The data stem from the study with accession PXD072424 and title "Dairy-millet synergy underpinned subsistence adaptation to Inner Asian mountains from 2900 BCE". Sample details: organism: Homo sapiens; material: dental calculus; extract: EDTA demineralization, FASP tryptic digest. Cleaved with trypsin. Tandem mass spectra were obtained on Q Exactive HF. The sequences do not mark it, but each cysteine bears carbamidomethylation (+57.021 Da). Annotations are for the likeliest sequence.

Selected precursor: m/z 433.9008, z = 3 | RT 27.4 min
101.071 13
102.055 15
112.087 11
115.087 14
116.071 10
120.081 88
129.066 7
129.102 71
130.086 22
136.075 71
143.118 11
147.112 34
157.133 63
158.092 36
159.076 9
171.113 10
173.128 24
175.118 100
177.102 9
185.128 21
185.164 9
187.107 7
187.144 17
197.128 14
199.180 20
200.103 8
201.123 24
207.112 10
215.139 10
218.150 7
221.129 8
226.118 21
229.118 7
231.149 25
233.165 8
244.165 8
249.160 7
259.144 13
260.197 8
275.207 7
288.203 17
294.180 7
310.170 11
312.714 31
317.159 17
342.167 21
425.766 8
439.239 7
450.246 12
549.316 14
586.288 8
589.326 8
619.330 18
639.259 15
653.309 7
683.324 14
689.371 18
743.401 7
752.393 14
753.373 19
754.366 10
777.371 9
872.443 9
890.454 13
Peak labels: 147.112 (y1+ +K), 777.371 (y6+), 890.454 (y7+ +L), 185.128 (b2+ +AL), 129.102 (y1-H2O+), 130.086 (y1-NH3+), 872.443 (y7-H2O+), 157.133 (a2+), 101.071 (imm(Q)), 102.055 (imm(E)), 112.087 (imm(R-NH3))
Hits: {"ALPQLTDEQ[Deamidated]RK": "55%"}